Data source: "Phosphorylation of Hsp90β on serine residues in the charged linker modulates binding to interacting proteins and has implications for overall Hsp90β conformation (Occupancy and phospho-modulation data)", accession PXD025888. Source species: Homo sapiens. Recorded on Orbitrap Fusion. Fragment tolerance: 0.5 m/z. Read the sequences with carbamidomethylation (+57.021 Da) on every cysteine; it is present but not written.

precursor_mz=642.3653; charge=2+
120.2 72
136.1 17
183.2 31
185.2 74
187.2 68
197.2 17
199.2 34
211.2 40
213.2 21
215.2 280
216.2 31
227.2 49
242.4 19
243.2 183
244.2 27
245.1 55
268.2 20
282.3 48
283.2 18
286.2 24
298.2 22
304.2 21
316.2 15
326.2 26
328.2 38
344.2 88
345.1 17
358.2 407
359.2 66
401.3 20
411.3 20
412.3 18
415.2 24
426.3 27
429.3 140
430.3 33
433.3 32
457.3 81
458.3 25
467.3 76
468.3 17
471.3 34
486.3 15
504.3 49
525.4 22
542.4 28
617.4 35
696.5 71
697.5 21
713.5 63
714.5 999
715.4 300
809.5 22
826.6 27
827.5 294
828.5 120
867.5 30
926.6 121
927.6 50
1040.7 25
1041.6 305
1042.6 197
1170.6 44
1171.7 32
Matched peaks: 185.2 [y1]; 286.2 [y2]; 433.3 [y3]; 504.3 [y4]; 617.4 [y5]; 714.5 [y6]; 827.5 [y7]; 926.6 [y8]; 1041.6 [y9]; 1170.6 [y10]; 243.2 [b2]; 358.2 [b3]; 457.3 [b4]; 268.2 [y2-18]; 415.2 [y3-18]; 486.3 [y4-18]; 696.5 [y6-18]; 809.5 [y7-18]; 215.2 [a2]; 429.3 [a4]; 542.4 [a5]; 120.2 [imm F]; 359.2 [b3 13C]; 458.3 [b4 13C]; 715.4 [y6 13C]; 828.5 [y7 13C]; 927.6 [y8 13C]; 1042.6 [y9 13C]; 1171.7 [y10 13C]
Plausible peptides: {"LEDVLPLAFTR[Label:13C(6)15N(4)]": "99%"}
Modifications: a heavy SILAC label on R11 | Theoretical neutral mass: 1282.7161 Da | Mass error: -0.0 ppm | Bonds covered: 10 of 10 | Protein: Heterochromatin protein 1-binding protein 3 (HP1BP3, Q5SSJ5) | Residues: 259-269